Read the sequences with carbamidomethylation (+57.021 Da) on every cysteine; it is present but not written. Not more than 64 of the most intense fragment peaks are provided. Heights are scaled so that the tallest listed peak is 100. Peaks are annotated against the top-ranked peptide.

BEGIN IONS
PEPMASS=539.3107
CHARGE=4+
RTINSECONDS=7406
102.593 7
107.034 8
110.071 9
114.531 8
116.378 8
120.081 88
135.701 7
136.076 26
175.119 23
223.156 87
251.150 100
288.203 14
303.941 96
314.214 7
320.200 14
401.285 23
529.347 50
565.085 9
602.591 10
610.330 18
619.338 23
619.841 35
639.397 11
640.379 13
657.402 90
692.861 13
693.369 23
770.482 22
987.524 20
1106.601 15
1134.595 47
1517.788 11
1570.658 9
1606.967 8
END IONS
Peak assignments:
110.071,Imm-H
120.081,Imm-F
136.076,Imm-Y
175.119,y1
223.156,a2
251.150,b2
288.203,y2
401.285,y3
529.347,y4
610.330,b11-H2O++
619.338,b11++
619.841,b11++ 13C
640.379,y5-NH3
657.402,y5
692.861,b12++
770.482,y6
Leading candidate: HIPIAGRDITYFIQQLLR
Confidence: 90%
Modified residues: none | Elemental formula: C100H160N28O25 | Monoisotopic mass: 2153.2109 Da | Order not shown by the fragments: H1-I2, P3-Y11

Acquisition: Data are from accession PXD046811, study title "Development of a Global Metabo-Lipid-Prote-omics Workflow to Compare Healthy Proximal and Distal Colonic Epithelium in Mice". Sample species: Mus musculus. Recorded for this sample: genotype: wild type; health: healthy. Proteolytic enzyme: trypsin. MS2 spectra: HCD, acquired on Q Exactive HF-X.